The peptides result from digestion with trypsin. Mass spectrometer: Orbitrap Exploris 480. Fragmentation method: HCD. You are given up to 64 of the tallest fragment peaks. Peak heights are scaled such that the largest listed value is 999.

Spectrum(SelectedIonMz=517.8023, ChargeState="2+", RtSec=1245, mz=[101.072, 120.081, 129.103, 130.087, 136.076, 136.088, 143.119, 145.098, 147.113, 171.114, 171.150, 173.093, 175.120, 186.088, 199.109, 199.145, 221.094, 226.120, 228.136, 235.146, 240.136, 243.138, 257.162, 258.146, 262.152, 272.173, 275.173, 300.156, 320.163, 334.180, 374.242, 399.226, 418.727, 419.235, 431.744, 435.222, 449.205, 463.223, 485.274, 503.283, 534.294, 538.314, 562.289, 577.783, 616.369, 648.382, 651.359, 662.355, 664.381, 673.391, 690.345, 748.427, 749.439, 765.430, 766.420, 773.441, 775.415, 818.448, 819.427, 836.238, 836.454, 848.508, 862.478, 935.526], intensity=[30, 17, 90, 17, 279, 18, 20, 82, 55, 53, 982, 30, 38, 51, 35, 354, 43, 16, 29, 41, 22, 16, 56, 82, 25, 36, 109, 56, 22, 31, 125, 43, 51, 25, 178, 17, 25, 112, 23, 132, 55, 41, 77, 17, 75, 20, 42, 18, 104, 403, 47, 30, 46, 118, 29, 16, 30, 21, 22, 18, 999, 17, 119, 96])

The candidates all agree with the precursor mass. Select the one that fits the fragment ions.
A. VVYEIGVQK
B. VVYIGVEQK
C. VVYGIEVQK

Option C, VVYGIEVQK.

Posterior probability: 99%
Peak identities:
y1	147.113
y2	275.173
y3	374.242
y4	503.283
y5	616.369
y6	673.391
y7	836.454
y7^2+	418.727
y8	935.526
b2	199.145
b4	419.235
y1-H2O	129.103
y1-NH3	130.087
y2-H2O	257.162
y2-NH3	258.146
y4-H2O	485.274
y4-H2O^2+	243.138
y7-H2O	818.448
y7-NH3	819.427
a2	171.150
int(GI-CO)	143.119
int(GI)	171.114
int(YG)	221.094
int(VQ)	228.136
int(GIE)	300.156
int(VYG)	320.163
int(YGI)	334.180
int(GIEV)	399.226
int(YGIE)	463.223
Q immonium	101.072
Y immonium	136.076